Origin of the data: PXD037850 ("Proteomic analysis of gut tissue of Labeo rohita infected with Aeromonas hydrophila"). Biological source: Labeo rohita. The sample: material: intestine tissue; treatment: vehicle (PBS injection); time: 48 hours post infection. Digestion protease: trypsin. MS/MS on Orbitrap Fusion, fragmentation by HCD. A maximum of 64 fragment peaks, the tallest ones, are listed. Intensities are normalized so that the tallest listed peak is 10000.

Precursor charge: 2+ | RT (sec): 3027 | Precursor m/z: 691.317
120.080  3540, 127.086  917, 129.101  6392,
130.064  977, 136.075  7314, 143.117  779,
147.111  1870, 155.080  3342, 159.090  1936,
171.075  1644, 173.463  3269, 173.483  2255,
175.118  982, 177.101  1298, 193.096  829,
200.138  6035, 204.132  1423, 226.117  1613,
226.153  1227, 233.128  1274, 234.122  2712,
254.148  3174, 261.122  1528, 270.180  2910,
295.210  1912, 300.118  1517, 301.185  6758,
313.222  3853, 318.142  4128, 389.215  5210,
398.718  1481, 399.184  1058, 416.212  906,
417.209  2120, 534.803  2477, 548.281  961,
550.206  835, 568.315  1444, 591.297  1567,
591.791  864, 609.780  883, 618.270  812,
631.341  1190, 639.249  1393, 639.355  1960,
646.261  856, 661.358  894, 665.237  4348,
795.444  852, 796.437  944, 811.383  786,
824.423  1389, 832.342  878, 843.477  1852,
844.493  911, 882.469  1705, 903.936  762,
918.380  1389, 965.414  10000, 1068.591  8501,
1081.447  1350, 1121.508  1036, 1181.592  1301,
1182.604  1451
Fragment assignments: y9 (965.414) | immonium Y (136.075) | y3 (301.185) | y1-18 (129.101) | a4 (389.215) | int(PSYSDD) (665.237) | b3 (318.142) | int(PGV) (254.148) | b4 (417.209) | y1 (147.111) | b2 (261.122) | y2 (204.132) | b10 (1081.447) | a2 (233.128) | y4-17 (399.184) | y11 (1121.508) | y4 (416.212) | y12^2 (609.780) | int(PSYSD) (550.206) | y6 (618.270)
Proposed sequence: YPGVPSYSDDPGK
Confidence in the match: high
Molecular formula: C62H88N14O22
Calculated monoisotopic mass: 1380.6198 Da
Bond coverage: 9 of 12
From protein: arylesterase (ROHU_030826, A0A498LP95)
Residues: 268-280
Precursor neutral mass: 1380.619 Da